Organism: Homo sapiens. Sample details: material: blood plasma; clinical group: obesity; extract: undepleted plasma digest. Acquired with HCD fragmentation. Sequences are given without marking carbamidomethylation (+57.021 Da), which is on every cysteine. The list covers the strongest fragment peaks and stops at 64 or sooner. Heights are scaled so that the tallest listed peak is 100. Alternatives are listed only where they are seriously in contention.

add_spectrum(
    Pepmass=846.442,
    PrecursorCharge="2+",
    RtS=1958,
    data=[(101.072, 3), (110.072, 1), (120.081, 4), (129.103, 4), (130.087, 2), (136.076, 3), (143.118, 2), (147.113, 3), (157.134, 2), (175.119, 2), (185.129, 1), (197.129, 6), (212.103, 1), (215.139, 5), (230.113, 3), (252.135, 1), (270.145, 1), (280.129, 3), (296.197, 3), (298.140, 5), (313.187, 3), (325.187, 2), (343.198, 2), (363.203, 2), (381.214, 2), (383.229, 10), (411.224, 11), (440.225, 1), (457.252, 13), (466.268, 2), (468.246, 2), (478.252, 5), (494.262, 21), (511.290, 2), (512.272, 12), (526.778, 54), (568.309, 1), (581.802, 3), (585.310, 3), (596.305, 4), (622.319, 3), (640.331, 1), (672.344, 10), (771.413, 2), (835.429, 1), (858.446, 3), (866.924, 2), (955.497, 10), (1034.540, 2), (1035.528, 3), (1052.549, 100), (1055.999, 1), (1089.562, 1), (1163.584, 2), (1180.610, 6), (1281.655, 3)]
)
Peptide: [-17.0265]-QSVLTQPPSVSGAPGQR
Certainty: 99%
PTMs: cyclisation to pyroglutamate on the N-terminus
Formula: C72H118N22O25
Matched intensity: 88%
Neutral mass: 1690.869 Da
Annotated peaks: y11+ at 1052.549, y11++ at 526.778, b5-H2O+ at 494.262, y4+ at 457.252, b5+ at 512.272, b4+ at 411.224, y7+ at 672.344, y10+ at 955.497, a4+ at 383.229, int LT-H2O at 197.129, y12+ at 1180.610, b3+ at 298.140, y10++ at 478.252, int LT at 215.139, b6-H2O+ at 622.319, y9+ at 858.446, y11-NH3+ at 1035.528, y6+ at 585.310, b3-H2O+ at 280.129, Imm-Q at 101.072, int TQ at 230.113, y13+ at 1281.655, y12-H2O++ at 581.802, y12-NH3+ at 1163.584, int PPSV at 381.214, int PPSVS at 468.246, int LTQ at 343.198, y1+ at 175.119, y8+ at 771.413, y11-H2O+ at 1034.540, int LTQ-H2O at 325.187, a3+ at 270.145, b6+ at 640.331, int TQ-H2O at 212.103, y4-NH3+ at 440.225, b11-H2O+ at 1089.562